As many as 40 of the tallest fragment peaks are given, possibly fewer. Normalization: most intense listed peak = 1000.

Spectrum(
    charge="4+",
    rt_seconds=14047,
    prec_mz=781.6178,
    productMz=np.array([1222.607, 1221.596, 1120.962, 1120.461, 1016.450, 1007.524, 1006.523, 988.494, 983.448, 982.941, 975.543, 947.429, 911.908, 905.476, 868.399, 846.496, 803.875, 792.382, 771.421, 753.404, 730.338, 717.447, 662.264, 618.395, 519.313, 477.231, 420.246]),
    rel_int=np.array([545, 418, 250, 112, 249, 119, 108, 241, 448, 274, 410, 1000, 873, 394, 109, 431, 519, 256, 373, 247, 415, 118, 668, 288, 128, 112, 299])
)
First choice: LGTDVTLALDC[Carbamidomethyl]AASEFYEDGKYNLSGEGK [fairly high, 90%]
Modifications: carbamidomethylation on C11
Formula: C135H207N33O50S
Error: +1.0 ppm
Intensity explained: 50%
Backbone bonds with an ion: 9 of 28
Source protein: Enolase (eno, Q88MF9)
Protein positions: 237-265
Organism: Pseudomonas putida
Stretches of unproven order: L1-A8, D10-C11, Y17-L24, S25-K29
Peaks accounted for:
y5	477.231
y13++	730.338
b8-H2O	753.404
b8	771.421
y14++	803.875
y15++	868.399
y16++	911.908
y17++	947.429
y18++	982.941
y18++ M+1	983.448
y20++	1120.461
y20++ M+1	1120.962

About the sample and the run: The sample was obtained from Pseudomonas putida KT2440. Recorded for this sample: strain: PaW85 (KT2440 isogenic); material: whole cells; genotype: truA deletion; medium: M9 glucose + casamino acids; time: mid-log phase. The proteins were cleaved with trypsin. The measurements were made on LTQ Orbitrap XL.